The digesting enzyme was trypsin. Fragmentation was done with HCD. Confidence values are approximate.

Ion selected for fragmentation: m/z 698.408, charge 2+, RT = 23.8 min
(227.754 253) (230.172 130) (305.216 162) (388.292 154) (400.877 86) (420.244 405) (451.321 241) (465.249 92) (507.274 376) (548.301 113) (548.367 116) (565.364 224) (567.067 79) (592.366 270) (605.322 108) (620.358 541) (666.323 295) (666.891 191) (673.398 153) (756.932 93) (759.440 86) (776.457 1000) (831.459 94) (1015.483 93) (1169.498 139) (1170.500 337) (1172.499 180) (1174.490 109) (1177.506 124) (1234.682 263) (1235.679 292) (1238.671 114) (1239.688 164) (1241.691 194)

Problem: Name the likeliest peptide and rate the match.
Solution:
  [TMTpro]-DSLPNNK[TMTpro], probability 0.95

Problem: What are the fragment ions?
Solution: 305.22 cleaved tag, 420.24 b1, 451.32 y1, 507.27 b2, 565.36 y2, 592.37 a3, 620.36 b3, 759.44 y4-NH3, 776.46 y4, 831.46 b5